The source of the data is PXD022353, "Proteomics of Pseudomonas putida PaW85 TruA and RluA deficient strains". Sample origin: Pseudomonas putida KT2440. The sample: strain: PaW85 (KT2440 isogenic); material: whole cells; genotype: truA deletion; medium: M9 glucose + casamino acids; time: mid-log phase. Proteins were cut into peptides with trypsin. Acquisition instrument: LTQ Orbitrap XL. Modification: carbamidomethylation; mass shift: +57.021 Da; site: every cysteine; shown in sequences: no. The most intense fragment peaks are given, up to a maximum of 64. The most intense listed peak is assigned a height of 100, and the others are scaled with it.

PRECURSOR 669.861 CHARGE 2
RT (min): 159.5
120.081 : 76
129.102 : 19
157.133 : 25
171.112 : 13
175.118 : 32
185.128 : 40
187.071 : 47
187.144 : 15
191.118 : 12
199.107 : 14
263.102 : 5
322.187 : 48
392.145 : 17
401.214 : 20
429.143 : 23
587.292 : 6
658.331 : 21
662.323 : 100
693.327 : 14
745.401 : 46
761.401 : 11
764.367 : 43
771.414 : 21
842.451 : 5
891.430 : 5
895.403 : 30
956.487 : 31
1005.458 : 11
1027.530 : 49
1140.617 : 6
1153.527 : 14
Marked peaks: {"175.118": "y1 +R", "401.214": "y3 +PE", "587.292": "y4 +W", "658.331": "y5 +A", "771.414": "y6 +L", "842.451": "y7 +A", "956.487": "y8 +N", "1027.530": "y9 +A", "1140.617": "y10 +I", "199.107": "b2 +TP", "171.112": "a2"}
Candidate: TPIANALAWPER 99%
Mods: none
Formula: C61H95N17O17
Calculated mass: 1337.7092 Da
Intensity explained: 27%
Cleavages seen: 9 of 11
Source protein: 1-deoxy-D-xylulose 5-phosphate reductoisomerase (dxr, Q88MH4)
Position in protein: 280-291
Species: Pseudomonas putida
Neutral mass: 1337.707 Da
Order not fixed by the main ion series: T1-P2, P10-E11